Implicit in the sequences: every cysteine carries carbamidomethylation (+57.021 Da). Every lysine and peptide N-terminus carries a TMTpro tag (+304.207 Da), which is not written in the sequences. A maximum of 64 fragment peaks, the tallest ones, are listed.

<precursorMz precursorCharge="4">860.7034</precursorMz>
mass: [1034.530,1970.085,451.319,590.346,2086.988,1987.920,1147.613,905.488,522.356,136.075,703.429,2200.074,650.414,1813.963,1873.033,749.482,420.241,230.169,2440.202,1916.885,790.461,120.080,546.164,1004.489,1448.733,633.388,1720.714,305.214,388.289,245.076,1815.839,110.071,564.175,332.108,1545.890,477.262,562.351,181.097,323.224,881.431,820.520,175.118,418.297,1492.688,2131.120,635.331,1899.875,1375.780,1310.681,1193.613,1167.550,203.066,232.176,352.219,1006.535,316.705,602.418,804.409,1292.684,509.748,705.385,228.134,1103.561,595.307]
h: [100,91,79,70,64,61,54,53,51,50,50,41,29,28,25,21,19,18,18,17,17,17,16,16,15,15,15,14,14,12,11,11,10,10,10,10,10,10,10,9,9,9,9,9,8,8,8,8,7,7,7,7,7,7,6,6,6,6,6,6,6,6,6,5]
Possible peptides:
1) DGILSDEIYCPPETAVLLGSYAVQAK and a sodium ion in place of a proton (+21.982 Da), position not fixed by the fragments (prob. 90%)
Protein match: Ezrin (Ezr, P26040); Taxon: Mus musculus
Fragment annotation: y1 at 451.319; y2 at 522.356; y3 at 650.414; y4 at 749.482; y5 at 820.520; y15 at 1873.033; y16 at 1970.085; b1 at 420.241; b2 at 477.262; b3 at 590.346; b4 at 703.429; b5 at 790.461; b6 at 905.488; b7 at 1034.530; b8 at 1147.613; b9 at 1310.681; b13 at 1815.839; b14 at 1916.885; b15 at 1987.920; b16 at 2086.988; b17 at 2200.074; y3-NH3 at 633.388; a3 at 562.351; a7 at 1006.535; internal SD at 203.066; internal VQ at 228.134; internal DE at 245.076; internal SDE at 332.108; immonium Y at 136.075; tag ion at 305.214

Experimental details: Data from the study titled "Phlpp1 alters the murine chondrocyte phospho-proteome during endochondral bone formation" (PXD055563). Sample species: Mus musculus. The peptides result from digestion with trypsin. Mass spectrometer used: Orbitrap Fusion Lumos.